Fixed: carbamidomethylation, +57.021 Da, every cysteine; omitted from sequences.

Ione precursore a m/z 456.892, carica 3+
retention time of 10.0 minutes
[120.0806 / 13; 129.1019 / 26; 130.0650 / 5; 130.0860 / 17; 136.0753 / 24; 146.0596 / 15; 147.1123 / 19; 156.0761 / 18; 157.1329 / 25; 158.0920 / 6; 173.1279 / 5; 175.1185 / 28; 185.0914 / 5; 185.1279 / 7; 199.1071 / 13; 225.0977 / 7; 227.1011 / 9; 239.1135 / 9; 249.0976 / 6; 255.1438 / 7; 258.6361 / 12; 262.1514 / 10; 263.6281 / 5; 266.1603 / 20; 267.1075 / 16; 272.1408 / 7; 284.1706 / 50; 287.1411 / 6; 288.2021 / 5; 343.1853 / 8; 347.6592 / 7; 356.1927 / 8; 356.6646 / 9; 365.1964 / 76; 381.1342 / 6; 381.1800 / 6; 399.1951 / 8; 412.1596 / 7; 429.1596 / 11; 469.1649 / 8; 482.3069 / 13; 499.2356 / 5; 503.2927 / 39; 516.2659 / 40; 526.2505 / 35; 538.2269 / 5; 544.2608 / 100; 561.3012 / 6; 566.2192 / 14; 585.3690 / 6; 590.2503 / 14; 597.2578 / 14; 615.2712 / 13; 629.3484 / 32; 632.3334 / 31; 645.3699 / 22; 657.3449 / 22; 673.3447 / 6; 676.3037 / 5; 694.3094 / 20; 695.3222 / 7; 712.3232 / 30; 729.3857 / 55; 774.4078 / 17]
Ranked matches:
1) RWNSLPSEN[Deamidated]HK (prob. 99%)
Modified residues: deamidation on N9 | Molecular formula: C59H89N19O19 | Monoisotopic mass: 1367.6582 Da | Intensity explained: 46% | Bonds covered: 7 of 10 | Residues whose order the peaks leave open: R1-W2, N3-S4, S7-E8
Identified fragments:
[120.0806 / 13 = ?; 129.1019 / 26 = y1-H2O; 130.0650 / 5 = ?; 130.0860 / 17 = y1-NH3; 136.0753 / 24 = ?; 146.0596 / 15 = ?; 147.1123 / 19 = y1; 156.0761 / 18 = ?; 157.1329 / 25 = ?; 158.0920 / 6 = ?; 173.1279 / 5 = ?; 175.1185 / 28 = ?; 185.0914 / 5 = ?; 185.1279 / 7 = ?; 199.1071 / 13 = ?; 225.0977 / 7 = ?; 227.1011 / 9 = ?; 239.1135 / 9 = ?; 249.0976 / 6 = ?; 255.1438 / 7 = ?; 258.6361 / 12 = ?; 262.1514 / 10 = ?; 263.6281 / 5 = b4-H2O++; 266.1603 / 20 = y2-H2O; 267.1075 / 16 = ?; 272.1408 / 7 = ?; 284.1706 / 50 = y2; 287.1411 / 6 = ?; 288.2021 / 5 = ?; 343.1853 / 8 = b2; 347.6592 / 7 = y6-H2O++; 356.1927 / 8 = ?; 356.6646 / 9 = y6++; 365.1964 / 76 = ?; 381.1342 / 6 = ?; 381.1800 / 6 = ?; 399.1951 / 8 = y3; 412.1596 / 7 = ?; 429.1596 / 11 = int(PSEN[Deamidated]); 469.1649 / 8 = int(SEN[Deamidated]H); 482.3069 / 13 = ?; 499.2356 / 5 = ?; 503.2927 / 39 = ?; 516.2659 / 40 = a4; 526.2505 / 35 = b4-H2O; 538.2269 / 5 = ?; 544.2608 / 100 = b4; 561.3012 / 6 = ?; 566.2192 / 14 = int(PSEN[Deamidated]H); 585.3690 / 6 = ?; 590.2503 / 14 = ?; 597.2578 / 14 = y5-H2O; 615.2712 / 13 = y5; 629.3484 / 32 = a5; 632.3334 / 31 = ?; 645.3699 / 22 = ?; 657.3449 / 22 = b5; 673.3447 / 6 = ?; 676.3037 / 5 = ?; 694.3094 / 20 = y6-H2O; 695.3222 / 7 = ?; 712.3232 / 30 = y6; 729.3857 / 55 = ?; 774.4078 / 17 = ?]

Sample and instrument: The biological source of the sample is Homo sapiens. Sample details: run type: fraction series; strain: HEK293; material: cells; dose: 1 mg peptide; fraction: 04. Enzyme: trypsin. How were the ions fragmented? By HCD.